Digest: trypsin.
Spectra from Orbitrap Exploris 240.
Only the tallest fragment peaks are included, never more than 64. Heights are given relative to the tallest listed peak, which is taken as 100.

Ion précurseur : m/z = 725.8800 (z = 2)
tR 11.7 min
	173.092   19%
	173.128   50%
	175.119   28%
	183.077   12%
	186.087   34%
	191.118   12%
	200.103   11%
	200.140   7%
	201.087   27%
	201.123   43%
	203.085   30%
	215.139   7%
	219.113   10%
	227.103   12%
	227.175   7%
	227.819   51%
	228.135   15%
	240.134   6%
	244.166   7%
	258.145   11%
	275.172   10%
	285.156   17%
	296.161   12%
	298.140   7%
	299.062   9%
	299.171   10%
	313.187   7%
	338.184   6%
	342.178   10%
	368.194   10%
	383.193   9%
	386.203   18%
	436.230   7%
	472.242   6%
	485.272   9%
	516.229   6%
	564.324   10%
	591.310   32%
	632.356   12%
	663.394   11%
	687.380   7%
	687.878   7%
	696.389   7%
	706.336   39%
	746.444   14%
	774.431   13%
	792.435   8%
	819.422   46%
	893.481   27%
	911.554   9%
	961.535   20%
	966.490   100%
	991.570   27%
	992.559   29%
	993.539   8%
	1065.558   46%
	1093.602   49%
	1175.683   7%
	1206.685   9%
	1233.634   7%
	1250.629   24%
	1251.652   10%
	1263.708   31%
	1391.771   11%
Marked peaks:
  175.119 y1 +R
  591.310 y5
  706.336 y6 +D
  819.422 y7 +I
  966.490 y8 +F
  1065.558 y9 +V
  1250.629 y11 +GQ
  201.123 b2 +SL
  258.145 b3 +G
  386.203 b4 +Q
  485.272 b5 +V
  240.134 b3-18
  368.194 b4-18
  173.128 a2
  186.087 int(GQ)
  200.140 int(QV-28)
  228.135 int(QV)
  285.156 int(GQV)
  299.171 int(LGQ)
Assignment: SLGQVFIDSSIER (confidence 99%)
Elemental formula: C63H103N17O22
Error: -0.6 ppm
Intensity explained: 46%
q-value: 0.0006
Order not fixed by the main ion series: S1-L2, S9-E12